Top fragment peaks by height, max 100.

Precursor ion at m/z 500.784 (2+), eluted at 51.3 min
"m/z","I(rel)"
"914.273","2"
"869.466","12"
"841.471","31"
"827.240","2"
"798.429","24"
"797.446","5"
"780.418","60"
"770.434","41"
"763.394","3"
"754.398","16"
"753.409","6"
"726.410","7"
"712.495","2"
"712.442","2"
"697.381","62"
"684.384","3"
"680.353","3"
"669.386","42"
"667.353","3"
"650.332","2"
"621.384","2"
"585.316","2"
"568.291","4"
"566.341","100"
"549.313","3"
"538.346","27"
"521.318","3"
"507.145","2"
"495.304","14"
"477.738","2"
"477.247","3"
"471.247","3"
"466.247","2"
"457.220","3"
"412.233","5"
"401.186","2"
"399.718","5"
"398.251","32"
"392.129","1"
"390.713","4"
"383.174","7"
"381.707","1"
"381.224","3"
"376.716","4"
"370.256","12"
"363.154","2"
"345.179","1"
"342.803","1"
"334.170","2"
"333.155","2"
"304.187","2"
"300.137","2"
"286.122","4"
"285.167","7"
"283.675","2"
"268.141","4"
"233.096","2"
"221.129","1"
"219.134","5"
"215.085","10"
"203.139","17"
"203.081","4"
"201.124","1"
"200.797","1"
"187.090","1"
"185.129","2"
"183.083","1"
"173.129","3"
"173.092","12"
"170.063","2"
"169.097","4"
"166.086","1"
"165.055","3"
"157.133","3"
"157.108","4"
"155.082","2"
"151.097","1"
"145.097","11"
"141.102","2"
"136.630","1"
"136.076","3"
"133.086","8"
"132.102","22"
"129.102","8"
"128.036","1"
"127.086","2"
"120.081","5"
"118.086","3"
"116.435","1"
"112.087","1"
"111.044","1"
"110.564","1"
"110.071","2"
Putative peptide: RQLPAMTAL
Estimated probability: 0.99
Chemical formula: C43H77N13O12S; Bond coverage: 7 of 8; Source protein: Protein flightless-1 homolog (FLII, Q13045); Taxon: Homo sapiens; Stretches of unproven order: R1-Q2
Peak labels: 112.087 imm. R-NH3 | 132.102 y1 | 141.102 int(PA-CO) | 145.097 int(TA-CO) | 155.082 int(TA-H2O) | 169.097 int(PA) | 173.092 int(TA) | 185.129 y2-H2O | 203.139 y2 | 215.085 int(MT-H2O) | 233.096 int(MT) | 268.141 b2-NH3 | 283.675 b5++ | 285.167 b2 | 300.137 int(PAM) | 304.187 y3 | 370.256 a3 | 381.224 b3-NH3 | 390.713 b7-H2O++ | 398.251 b3 | 399.718 b7++ | 401.186 int(PAMT) | 495.304 b4 | 538.346 a5 | 549.313 b5-NH3 | 566.341 b5 | 669.386 a6 | 680.353 b6-NH3 | 697.381 b6 | 770.434 a7 | 780.418 b7-H2O | 798.429 b7 | 841.471 a8 | 869.466 b8

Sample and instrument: Species of origin: Homo sapiens. The sample: material: lung tumor tissue; clinical group: non-small cell lung carcinoma; extract: MHC class I immunoprecipitation (W6/32), eluted peptides. Note that the peptides were measured with no protease digestion. Instrument | orbitrap.